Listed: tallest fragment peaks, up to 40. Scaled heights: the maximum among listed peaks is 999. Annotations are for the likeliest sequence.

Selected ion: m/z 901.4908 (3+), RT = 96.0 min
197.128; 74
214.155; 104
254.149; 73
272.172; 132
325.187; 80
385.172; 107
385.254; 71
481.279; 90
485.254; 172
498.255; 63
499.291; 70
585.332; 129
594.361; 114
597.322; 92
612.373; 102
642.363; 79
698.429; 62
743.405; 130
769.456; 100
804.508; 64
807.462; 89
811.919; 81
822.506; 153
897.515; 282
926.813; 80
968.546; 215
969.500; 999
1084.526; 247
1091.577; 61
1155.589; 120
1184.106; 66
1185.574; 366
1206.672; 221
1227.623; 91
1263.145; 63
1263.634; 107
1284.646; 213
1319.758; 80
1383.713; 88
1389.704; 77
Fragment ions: {"y_2 +PR": 272.172, "y_3 +L": 385.254, "y_5 +AE": 585.332, "y_6 +G": 642.363, "y_7 +T": 743.405, "y_9 +PE": 969.500, "y_9 2+": 485.254, "y_10 +D": 1084.526, "y_11 +T": 1185.574, "y_12 +V": 1284.646, "y_13 +V": 1383.713, "b_6": 499.291, "b_7 +L": 612.373, "b_9 +PL": 822.506, "b_13": 1206.672, "b_14 +I": 1319.758, "b_4-H2O": 325.187, "b_6-H2O": 481.279, "b_7-H2O": 594.361, "a_3": 214.155, "int PGTE": 385.172, "int PGTEI": 498.255, "int PGTEIV": 597.322}
Best hit: IAGTVGLPLPGTEIVVTDPETGAELPR 99%
Modified residues: none
Elemental formula: C120H200N30O40
Theoretical neutral mass: 2701.4538 Da
Share of listed intensity explained: 70%
Stretches of unproven order: I1-G6, P8-L9, P10-E13, P19-E20, A23-E24, P26-R27

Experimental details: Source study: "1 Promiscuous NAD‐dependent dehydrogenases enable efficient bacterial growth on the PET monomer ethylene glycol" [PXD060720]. Organism: Paracoccus denitrificans SD1. Cell pellets lysed in detergent with heat and sonication, reduced (TCEP), alkylated (iodoacetamide), SP3 cleanup and tryptic digest, C18 desalting; nanoLC C18 reversed-phase, Orbitrap, data-independent acquisition. Recorded for this sample: material: cells. Digestion was done with trypsin. The spectra come from Orbitrap Exploris 480, and fragmentation was by HCD.